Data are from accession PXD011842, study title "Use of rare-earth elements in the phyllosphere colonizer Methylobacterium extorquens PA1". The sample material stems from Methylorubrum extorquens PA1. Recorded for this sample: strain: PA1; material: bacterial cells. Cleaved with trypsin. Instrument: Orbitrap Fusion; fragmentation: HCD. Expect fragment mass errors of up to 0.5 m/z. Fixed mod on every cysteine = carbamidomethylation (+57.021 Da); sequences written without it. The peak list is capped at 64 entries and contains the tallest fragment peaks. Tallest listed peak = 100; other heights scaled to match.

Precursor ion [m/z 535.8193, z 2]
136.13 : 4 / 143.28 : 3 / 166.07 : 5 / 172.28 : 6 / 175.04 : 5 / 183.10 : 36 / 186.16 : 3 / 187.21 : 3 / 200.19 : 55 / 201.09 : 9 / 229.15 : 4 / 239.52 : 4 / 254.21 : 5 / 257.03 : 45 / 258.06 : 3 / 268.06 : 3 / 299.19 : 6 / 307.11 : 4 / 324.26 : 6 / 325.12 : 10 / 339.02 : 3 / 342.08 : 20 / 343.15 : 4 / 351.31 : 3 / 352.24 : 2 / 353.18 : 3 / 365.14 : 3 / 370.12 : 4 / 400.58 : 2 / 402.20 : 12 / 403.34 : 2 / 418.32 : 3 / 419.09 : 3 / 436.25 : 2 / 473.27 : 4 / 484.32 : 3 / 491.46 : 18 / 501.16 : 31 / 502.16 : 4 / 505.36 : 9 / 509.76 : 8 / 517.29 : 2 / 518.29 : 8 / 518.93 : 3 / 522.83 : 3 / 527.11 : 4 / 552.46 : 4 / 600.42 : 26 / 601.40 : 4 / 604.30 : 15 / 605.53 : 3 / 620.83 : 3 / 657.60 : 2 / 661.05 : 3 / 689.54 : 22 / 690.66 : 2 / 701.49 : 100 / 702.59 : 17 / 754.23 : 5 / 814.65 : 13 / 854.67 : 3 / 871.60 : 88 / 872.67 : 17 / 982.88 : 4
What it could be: {"AQGITVVNIR": "99%"}
Modified residues: none; Chemical formula: C46H83N15O14; Calculated monoisotopic mass: 1069.6244 Da; Error: -0.3 ppm; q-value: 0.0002
Labelled peaks: y6 701.49; y8 871.60; b2 200.19; b3 257.03; b2-17 183.10; y4 501.16; y5 600.42; a4 or y6-18^2 342.08; y9-18^2 491.46; y6+i 702.59; y8+i 872.67; y7 814.65; y3 402.20; a2 172.28; y1 175.04; b4 370.12; y5+i 601.40; y4+i 502.16; a3 229.15; b6-18 552.46; b4-17 353.18; y4-17 484.32; y3+i 403.34